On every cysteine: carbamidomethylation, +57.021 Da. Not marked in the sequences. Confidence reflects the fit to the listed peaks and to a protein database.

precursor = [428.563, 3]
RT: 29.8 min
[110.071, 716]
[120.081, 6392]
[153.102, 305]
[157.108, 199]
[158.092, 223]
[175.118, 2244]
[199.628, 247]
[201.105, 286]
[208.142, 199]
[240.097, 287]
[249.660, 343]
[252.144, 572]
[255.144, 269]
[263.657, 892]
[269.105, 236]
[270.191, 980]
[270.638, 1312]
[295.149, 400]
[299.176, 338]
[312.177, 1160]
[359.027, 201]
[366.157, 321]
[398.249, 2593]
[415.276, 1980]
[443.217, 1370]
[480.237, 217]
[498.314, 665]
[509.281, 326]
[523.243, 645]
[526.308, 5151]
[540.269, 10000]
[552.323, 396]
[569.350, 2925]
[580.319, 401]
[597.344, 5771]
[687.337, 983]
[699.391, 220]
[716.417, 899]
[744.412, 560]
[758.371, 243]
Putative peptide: RIQQAFPMHR
Est. probability: 0.99
Modified residues: none; Formula: C56H90N20O13S; Theoretical neutral mass: 1282.6717 Da; Explained intensity: 91%; From protein: tRNA (adenine(37)-N6)-methyltransferase (TRMO, Q9BU70); Protein positions: 239-248; Taxon: Homo sapiens; Observed mass: 1282.667 Da
What each peak is: 540.269 (y4), 120.081 (imm. F), 597.344 (b5), 526.308 (b4), 569.350 (a5), 398.249 (b3), 175.118 (y1), 443.217 (y3), 270.638 (y4^2), 312.177 (y2), 687.337 (y5), 270.191 (b2), 716.417 (a6), 263.657 (b4^2), 110.071 (imm. H), 498.314 (a4), 523.243 (y4-NH3), 744.412 (b6), 580.319 (b5-NH3), 295.149 (y2-NH3), 299.176 (b5^2), 509.281 (b4-NH3), 366.157 (internal-PMH), 255.144 (b4-NH3^2), 199.628 (b3^2), 758.371 (y6), 269.105 (internal-MH), 158.092 (y1-NH3), 157.108 (y1-H2O)

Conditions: Sample species: Homo sapiens. Precursor fragmentation: HCD.